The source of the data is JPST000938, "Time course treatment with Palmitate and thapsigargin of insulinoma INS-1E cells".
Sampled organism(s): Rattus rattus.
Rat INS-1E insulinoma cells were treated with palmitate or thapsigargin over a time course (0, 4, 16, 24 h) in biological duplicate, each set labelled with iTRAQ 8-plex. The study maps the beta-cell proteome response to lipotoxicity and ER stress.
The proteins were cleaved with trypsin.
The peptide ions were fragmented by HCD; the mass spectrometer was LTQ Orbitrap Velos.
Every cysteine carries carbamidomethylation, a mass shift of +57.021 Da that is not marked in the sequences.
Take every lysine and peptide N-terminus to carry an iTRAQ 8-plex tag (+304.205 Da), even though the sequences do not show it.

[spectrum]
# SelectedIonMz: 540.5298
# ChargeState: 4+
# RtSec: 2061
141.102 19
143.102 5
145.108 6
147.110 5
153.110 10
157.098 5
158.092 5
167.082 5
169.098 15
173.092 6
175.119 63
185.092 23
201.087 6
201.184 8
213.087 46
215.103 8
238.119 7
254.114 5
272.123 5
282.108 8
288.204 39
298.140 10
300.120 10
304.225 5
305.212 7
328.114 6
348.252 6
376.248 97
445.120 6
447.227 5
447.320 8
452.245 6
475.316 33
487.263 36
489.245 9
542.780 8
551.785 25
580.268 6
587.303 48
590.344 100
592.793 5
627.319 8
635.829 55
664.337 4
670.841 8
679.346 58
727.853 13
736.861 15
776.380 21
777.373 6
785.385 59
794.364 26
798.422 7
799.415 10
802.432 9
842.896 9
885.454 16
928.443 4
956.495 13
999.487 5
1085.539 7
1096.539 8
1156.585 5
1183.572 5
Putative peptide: AVDPDSPAEASGLRAQDR
Estimated confidence: high
Theoretical neutral mass: 2158.0921 Da
Bond coverage: 11 of 17
Neutral mass: 2158.090 Da
Identified fragments: 175.119 [y1 +R], 489.245 [y4 +AQD], 487.263 [y9++], 551.785 [y10++ +E], 587.303 [y11++ +A], 635.829 [y12++ +P], 679.346 [y13++ +S], 736.861 [y14++ +D], 785.385 [y15++ +P], 842.896 [y16++ +D], 376.248 [b1 +A], 475.316 [b2 +V], 590.344 [b3 +D], 802.432 [b5 +PD], 158.092 [y1-NH3], 798.422 [y7-NH3], 885.454 [y8-NH3], 956.495 [y9-NH3], 1085.539 [y10-NH3], 542.780 [y10-H2O++], 1156.585 [y11-NH3], 670.841 [y13-NH3++], 727.853 [y14-H2O++], 776.380 [y15-H2O++], 348.252 [a1], 447.320 [a2], 141.102 [internal-PA-CO], 157.098 [internal-SP-CO], 167.082 [internal-SP-H2O], 169.098 [internal-PA], 173.092 [internal-AE-CO], 185.092 [internal-SP], 201.087 [internal-AE], 213.087 [internal-DP], 215.103 [internal-VD], 254.114 [internal-AEA-H2O], 272.123 [internal-AEA], 282.108 [internal-PDS-H2O], 298.140 [internal-PAE], 300.120 [internal-PDS], 328.114 [internal-DPD], 305.212 [tag ion]